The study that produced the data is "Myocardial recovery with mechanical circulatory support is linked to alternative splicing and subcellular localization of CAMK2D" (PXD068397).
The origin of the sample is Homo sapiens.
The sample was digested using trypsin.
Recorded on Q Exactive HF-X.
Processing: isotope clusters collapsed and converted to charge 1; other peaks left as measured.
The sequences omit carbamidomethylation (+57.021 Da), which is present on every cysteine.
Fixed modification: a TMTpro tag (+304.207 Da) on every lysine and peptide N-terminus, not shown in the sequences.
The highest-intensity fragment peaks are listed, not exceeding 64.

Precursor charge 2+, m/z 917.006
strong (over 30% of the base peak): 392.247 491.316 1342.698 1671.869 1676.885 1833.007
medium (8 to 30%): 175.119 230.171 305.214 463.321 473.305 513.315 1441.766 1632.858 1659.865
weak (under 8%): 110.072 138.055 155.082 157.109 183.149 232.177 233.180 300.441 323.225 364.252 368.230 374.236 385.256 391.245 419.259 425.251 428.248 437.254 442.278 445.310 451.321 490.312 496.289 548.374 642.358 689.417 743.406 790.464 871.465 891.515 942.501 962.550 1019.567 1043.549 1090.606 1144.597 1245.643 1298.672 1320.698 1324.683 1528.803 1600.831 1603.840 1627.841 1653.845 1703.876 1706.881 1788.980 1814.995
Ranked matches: {"SVPTTTAGATEAGPLR": "99%"}
Theoretical neutral mass: 1831.9964 Da
Share of listed intensity explained: 58%
Bonds covered: 14 of 15
From protein: Rho GTPase-activating protein 4 (ARHGAP4, P98171)
Organism: Homo sapiens
Precursor neutral mass: 1831.997 Da
Order not shown by the fragments: P14-L15
What each peak is:
155.082,int. GP
157.109,y1-H2O
175.119,y1
305.214,whole tag
364.252,a1
368.230,y3-NH3
385.256,y3
392.247,b1
425.251,y4-NH3
442.278,y4
463.321,a2
473.305,b2-H2O
491.316,b2
496.289,y5-NH3
513.315,y5
642.358,y6
689.417,b4
743.406,y7
790.464,b5
871.465,y9
891.515,b6
942.501,y10
962.550,b7
1019.567,b8
1043.549,y11
1090.606,b9
1144.597,y12
1245.643,y13
1320.698,b11
1324.683,y14-H2O
1342.698,y14
1441.766,y15
1833.007,precursor